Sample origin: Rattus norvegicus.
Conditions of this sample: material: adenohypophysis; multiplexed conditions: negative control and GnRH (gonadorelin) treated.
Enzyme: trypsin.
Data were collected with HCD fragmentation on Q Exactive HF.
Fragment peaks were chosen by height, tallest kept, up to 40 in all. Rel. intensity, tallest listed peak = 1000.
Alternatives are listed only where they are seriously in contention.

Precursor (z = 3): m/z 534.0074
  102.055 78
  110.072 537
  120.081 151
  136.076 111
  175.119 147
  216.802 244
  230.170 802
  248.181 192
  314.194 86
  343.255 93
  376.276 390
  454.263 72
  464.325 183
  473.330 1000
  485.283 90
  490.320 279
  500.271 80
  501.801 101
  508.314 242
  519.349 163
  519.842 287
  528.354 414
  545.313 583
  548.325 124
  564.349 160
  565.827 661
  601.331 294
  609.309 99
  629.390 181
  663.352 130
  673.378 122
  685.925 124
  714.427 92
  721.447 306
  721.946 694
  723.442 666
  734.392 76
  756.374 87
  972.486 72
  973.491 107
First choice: [+229.1629]-LSDQPK[+229.1629]PK[+229.1629], confident, 99%
Chemical formula: C64[13C]12H129N14[15N]3O19; Precursor error: +2.5 ppm; Bonds covered: 5 of 7; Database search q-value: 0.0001; Protein match: FERM, ARHGEF and pleckstrin domain-containing protein 2 (Farp2, D3ZFK8); Location: 322-329; Neutral mass: 1599.000 Da; Residues whose order the peaks leave open: S2-D3, P5-K6
Marked peaks: {"cleaved tag": 230.17, "b1": 343.26, "y1": 376.28, "y4++": 464.33, "y2": 473.33, "y5-NH3++": 519.84, "y5++": 528.35, "b3": 545.31, "b6++": 564.35, "y7++": 629.39, "b4": 673.38}